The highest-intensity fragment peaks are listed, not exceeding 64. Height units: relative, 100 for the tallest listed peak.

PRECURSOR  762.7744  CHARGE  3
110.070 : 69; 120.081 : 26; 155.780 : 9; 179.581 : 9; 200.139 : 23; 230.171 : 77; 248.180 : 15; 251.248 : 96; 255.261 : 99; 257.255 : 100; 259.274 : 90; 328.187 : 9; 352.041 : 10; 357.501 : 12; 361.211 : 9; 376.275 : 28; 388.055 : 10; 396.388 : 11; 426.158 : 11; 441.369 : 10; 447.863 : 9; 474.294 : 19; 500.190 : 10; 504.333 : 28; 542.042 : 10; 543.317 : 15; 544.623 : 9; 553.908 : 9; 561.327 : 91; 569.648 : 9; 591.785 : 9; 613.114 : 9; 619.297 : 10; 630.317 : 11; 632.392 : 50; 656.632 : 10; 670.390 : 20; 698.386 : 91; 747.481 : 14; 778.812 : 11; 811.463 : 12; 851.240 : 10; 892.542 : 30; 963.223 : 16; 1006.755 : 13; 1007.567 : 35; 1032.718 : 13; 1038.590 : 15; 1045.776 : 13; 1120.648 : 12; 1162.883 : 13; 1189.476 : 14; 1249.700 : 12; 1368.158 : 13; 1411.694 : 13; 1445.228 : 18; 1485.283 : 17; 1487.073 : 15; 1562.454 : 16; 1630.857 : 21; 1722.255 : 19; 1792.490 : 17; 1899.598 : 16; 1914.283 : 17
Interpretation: [+229.1629]-MISHLNIQIDFLQQK[+229.1629]
How sure: 0.99
Molecular formula: C98[13C]8H174N24[15N]2O27S
Intensity explained: 40%
Cleavages seen: 12 of 14
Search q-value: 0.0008
Observed mass: 2285.301 Da
Assigned peaks:
110.070 : 69 "imm H"; 120.081 : 26 "imm F"; 155.780 : 9 "unknown"; 179.581 : 9 "unknown"; 200.139 : 23 "unknown"; 230.171 : 77 "intact tag"; 248.180 : 15 "unknown"; 251.248 : 96 "unknown"; 255.261 : 99 "unknown"; 257.255 : 100 "unknown"; 259.274 : 90 "unknown"; 328.187 : 9 "unknown"; 352.041 : 10 "unknown"; 357.501 : 12 "unknown"; 361.211 : 9 "b1+"; 376.275 : 28 "y1+"; 388.055 : 10 "unknown"; 396.388 : 11 "unknown"; 426.158 : 11 "unknown"; 441.369 : 10 "unknown"; 447.863 : 9 "unknown"; 474.294 : 19 "b2+"; 500.190 : 10 "unknown"; 504.333 : 28 "y2+"; 542.042 : 10 "unknown"; 543.317 : 15 "b3-H2O+"; 544.623 : 9 "unknown"; 553.908 : 9 "unknown"; 561.327 : 91 "b3+"; 569.648 : 9 "unknown"; 591.785 : 9 "unknown"; 613.114 : 9 "unknown"; 619.297 : 10 "unknown"; 630.317 : 11 "unknown"; 632.392 : 50 "y3+"; 656.632 : 10 "unknown"; 670.390 : 20 "a4+"; 698.386 : 91 "b4+"; 747.481 : 14 "unknown"; 778.812 : 11 "unknown"; 811.463 : 12 "b5+"; 851.240 : 10 "unknown"; 892.542 : 30 "y5+"; 963.223 : 16 "unknown"; 1006.755 : 13 "unknown"; 1007.567 : 35 "y6+"; 1032.718 : 13 "unknown"; 1038.590 : 15 "b7+"; 1045.776 : 13 "unknown"; 1120.648 : 12 "y7+"; 1162.883 : 13 "unknown"; 1189.476 : 14 "unknown"; 1249.700 : 12 "unknown"; 1368.158 : 13 "unknown"; 1411.694 : 13 "unknown"; 1445.228 : 18 "unknown"; 1485.283 : 17 "unknown"; 1487.073 : 15 "unknown"; 1562.454 : 16 "unknown"; 1630.857 : 21 "unknown"; 1722.255 : 19 "unknown"; 1792.490 : 17 "unknown"; 1899.598 : 16 "unknown"; 1914.283 : 17 "unknown"

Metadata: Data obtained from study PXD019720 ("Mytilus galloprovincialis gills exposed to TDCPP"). Taxon: Mytilus galloprovincialis. The sample: run type: fraction series; material: gills; mixed conditions: control, solvent control (acetone) and TDCPP 10 µg/L at 7 and 28 days; extract: high pH reversed-phase peptide fraction; fraction: fraction 8. The sample was digested using trypsin. The measurements were made on LTQ Orbitrap Elite.